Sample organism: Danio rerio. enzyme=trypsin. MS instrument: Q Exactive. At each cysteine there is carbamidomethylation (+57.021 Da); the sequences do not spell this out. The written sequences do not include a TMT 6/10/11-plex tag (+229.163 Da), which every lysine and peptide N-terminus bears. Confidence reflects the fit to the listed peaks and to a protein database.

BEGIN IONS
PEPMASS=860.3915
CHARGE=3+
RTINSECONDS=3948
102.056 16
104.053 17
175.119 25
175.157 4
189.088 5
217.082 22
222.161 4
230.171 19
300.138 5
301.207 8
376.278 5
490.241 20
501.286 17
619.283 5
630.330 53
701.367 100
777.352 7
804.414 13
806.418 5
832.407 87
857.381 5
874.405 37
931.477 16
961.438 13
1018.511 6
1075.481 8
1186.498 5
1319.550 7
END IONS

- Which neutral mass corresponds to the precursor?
  In daltons, 2578.153, from (m/z − 1.00728) × 3.

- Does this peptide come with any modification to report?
  No, none to report.

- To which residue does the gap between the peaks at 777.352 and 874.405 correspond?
  Difference 97.053, in line with proline (P) (residue mass 97.053).

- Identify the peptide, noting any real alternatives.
  - AAEEAMVSELDENSPGTEWER	firm

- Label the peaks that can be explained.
  E immonium at 102.056, M immonium at 104.053, y1 at 175.119, internal SE-28 at 189.088, internal SE at 217.082, tag ion at 230.171, b1 at 301.207, y3 at 490.241, b3 at 501.286, y4 at 619.283, b4 at 630.330, b5 at 701.367, y6 at 777.352, a6 at 804.414, b6 at 832.407, y7-17 at 857.381, y7 at 874.405, b7 at 931.477, y8 at 961.438, b8 at 1018.511, y9 at 1075.481, y11 at 1319.550

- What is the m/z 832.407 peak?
  Assignment for m/z 832.407: b6, i.e. the first 6 residues (AAEEAM), charge 1+.